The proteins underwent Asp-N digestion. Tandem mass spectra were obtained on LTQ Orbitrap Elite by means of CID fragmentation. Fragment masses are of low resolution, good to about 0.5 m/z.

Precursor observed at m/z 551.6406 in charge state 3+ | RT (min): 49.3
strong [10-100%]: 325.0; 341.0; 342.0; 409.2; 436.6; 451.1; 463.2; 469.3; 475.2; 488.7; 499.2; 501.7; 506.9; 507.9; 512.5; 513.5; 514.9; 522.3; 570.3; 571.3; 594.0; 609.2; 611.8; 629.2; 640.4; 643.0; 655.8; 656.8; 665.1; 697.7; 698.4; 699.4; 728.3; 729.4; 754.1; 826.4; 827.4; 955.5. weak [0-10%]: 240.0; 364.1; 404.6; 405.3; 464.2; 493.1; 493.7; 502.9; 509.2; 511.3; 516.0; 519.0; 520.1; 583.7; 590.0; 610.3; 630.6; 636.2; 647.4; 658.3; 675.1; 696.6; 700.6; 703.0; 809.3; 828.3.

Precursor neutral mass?
The value is 1651.900 Da, the product of (m/z − 1.00728) and 3.

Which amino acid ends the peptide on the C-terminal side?
Q (glutamine).

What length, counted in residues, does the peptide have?
The peptide is 14 residues long.

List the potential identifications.
#1 DDREIVVQKARPVQ (0.99)

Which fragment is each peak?
y8++ = 463.2 | y12+++ = 475.2 | y4 = 499.2 | y5 = 570.3 | y5 M+1 = 571.3 | b5 = 629.2 | b11++ = 655.8 | y6 = 698.4 | y6 M+1 = 699.4 | y12-H2O++ = 703.0 | b6 = 728.3 | b6 M+1 = 729.4 | b13++ = 754.1 | y7 = 826.4 | b7 = 827.4 | b7 M+1 = 828.3 | b8 = 955.5

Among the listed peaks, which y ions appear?
y4, y5, y6, y7, y8 and y12.

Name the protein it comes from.
Single-stranded TG1-3 DNA-binding protein (tcg1, Q9HEQ9), residues 116 to 129.

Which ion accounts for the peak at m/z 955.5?
Peak m/z 955.5 -> b8: the first 8 residues (DDREIVVQ), charge 1+.